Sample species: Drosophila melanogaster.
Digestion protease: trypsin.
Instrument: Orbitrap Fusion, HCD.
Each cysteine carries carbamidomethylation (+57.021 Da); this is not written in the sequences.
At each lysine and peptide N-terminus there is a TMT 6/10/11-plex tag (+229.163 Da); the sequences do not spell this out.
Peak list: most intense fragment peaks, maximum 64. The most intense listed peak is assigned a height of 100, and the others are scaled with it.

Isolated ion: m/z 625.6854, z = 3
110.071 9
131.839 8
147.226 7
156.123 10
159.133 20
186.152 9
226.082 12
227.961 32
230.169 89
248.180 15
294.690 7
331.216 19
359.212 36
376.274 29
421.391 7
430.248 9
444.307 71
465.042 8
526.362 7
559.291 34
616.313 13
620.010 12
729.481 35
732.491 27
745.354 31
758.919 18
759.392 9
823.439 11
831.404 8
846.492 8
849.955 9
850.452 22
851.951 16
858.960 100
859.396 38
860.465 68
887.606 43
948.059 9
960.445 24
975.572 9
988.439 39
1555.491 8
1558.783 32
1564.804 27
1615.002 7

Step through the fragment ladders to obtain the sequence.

Neutral mass 1874.034 Da (precursor m/z 625.6854, 3+).

b-ion ladder, read starting at the N-terminus, from a single proton (1.007):
b1 359.212: +358.205 = E with the terminal +229.16
b2 430.248: +71.036 = A
b3 559.291: +129.043 = E
b4 616.313: +57.022 = G
b5 745.354: +129.041 = E
b6 859.396: +114.042 = N
b7 988.439: +129.043 = E
The gap from the last b ion to the whole peptide (MH+, less water) is 868.59, which corresponds to a stretch that the mass alone does not identify

These steps get as far as EAEGENE[gap 868.59], leaving the gaps open.

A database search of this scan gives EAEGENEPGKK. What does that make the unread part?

- PGK[TMT6plex]K[TMT6plex]: calculated 868.590, observed 868.59
The whole peptide comes to 1874.035 Da, against 1874.034 measured.

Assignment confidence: 99%
What each peak is: 230.17: cleaved tag, 331.22: a1, 359.21: b1, 376.27: y1, 430.25: b2, 444.31: y4++, 559.29: b3, 616.31: b4, 620.01: prec-NH3+++, 745.35: b5, 758.92: y10++, 831.40: a6, 859.40: b6, 887.61: y4, 960.45: a7, 988.44: b7